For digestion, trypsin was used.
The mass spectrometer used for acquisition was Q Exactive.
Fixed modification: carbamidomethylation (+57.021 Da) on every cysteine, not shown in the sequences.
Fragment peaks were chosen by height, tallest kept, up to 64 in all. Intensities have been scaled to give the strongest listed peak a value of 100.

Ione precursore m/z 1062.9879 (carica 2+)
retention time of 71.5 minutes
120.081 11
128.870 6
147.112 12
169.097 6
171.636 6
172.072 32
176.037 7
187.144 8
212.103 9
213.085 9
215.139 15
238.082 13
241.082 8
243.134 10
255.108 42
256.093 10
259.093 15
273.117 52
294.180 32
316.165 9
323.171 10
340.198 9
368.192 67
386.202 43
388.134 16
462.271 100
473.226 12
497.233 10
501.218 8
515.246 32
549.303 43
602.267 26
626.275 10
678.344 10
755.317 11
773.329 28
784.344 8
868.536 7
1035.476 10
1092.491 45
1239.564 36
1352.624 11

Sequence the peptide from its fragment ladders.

The 2+ precursor ion, m/z 1062.9879, has neutral mass 2123.961 Da.

y-ion ladder, read starting at the C-terminus, from H2O plus a proton (19.018):
y1 147.112: +128.094 = K
y2 294.180: +147.068 = F
y4 462.271: +168.091 = a gap consistent with A + P
y5 549.303: +87.032 = S
y6 678.344: +129.041 = E
y ion 1035.476: +357.132 = an unassigned stretch
y ion 1092.491: +57.015 = G
y ion 1239.564: +147.073 = F
Going from the last y ion to the whole peptide (MH+): 885.40 = an unassigned stretch

b-ion series, N-terminus onward, starting at 1.007 (a proton):
b ion 172.072: +171.065 = a gap consistent with G + N
b ion 273.117: +101.045 = T
b ion 386.202: +113.085 = L/I
b ion 515.246: +129.044 = E
b ion 773.329: +258.083 = possibly E + E

Across the two ladders, b 773.329 to the complement of y 1239.564: 113.08 = L/I

So far the sequence reads {171.065}TLE{258.083}LFG{357.132}ES{168.091}FK, with masses in place of the unread parts. Any L could be I.

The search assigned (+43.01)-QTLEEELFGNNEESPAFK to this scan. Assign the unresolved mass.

(+43.01)-Q weighs 171.064, for the gap of 171.065.
EE weighs 258.085, for the gap of 258.083.
NNE weighs 357.128, for the gap of 357.132.
PA weighs 168.090, for the gap of 168.091.
Total: 2123.965 Da calculated, 2123.961 Da from the precursor.

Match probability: 90%
Peak labels: {"120.081": "Imm-F", "147.112": "y1", "169.097": "internal PA", "172.072": "b1", "187.144": "internal TL-28", "215.139": "internal TL", "241.082": "internal EE-18", "243.134": "internal LE", "255.108": "b2-18", "256.093": "b2-17", "259.093": "internal EE", "273.117": "b2", "294.180": "y2", "316.165": "internal PAF", "368.192": "b3-18", "386.202": "b3", "388.134": "internal EEE", "462.271": "y4", "473.226": "internal TLEE", "497.233": "b4-18", "501.218": "internal LEEE", "515.246": "b4", "549.303": "y5", "626.275": "b5-18", "678.344": "y6", "755.317": "b6-18", "773.329": "b6", "1035.476": "y9", "1092.491": "y10", "1239.564": "y11"}